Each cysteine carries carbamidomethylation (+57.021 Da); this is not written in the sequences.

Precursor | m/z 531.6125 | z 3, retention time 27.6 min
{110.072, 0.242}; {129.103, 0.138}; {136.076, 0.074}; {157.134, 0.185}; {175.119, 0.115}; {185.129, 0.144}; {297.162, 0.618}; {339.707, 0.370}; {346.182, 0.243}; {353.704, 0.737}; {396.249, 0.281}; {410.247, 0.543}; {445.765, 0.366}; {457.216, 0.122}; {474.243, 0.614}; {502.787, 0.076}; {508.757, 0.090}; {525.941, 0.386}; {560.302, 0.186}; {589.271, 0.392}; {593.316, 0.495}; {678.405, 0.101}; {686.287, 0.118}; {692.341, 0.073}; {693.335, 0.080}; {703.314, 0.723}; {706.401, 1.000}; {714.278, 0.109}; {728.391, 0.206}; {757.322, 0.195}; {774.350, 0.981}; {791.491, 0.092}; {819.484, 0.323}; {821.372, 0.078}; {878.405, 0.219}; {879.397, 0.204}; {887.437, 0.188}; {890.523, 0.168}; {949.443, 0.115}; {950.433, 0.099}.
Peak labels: y(1) +R at 175.12 | y(3) +GN at 346.18 | y(4) +Q at 474.24 | y(5) +D at 589.27 | y(6) +N at 703.31 | y(7) +A at 774.35 | y(8) +I at 887.44 | b(5) at 593.32 | b(5)++ at 297.16 | b(6) +I at 706.40 | b(6)++ at 353.70 | b(7) +I at 819.48 | b(7)++ at 410.25 | b(8) +A at 890.52 | b(8)++ at 445.77 | b(9)++ +N at 502.79 | b(10)++ +D at 560.30 | y(4)-NH3 at 457.22 | y(6)-NH3 at 686.29 | y(7)-NH3 at 757.32 | a(6) at 678.41 | a(7) at 791.49 | prec-NH3+++ at 525.94 | IA-CO internal at 157.13 | IA internal at 185.13 | imm H at 110.07
Call: [+42.0106]-HGKVEIIANDQGNR [firm]
Modified residues: acetylation on the N-terminus | Calculated mass: 1591.8067 Da | Precursor mass error: +5.6 ppm | Matched intensity: 81% | Order not fixed by the main ion series: H1-E5, G12-N13

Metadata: Species: Homo sapiens. Fragment ions were generated by HCD.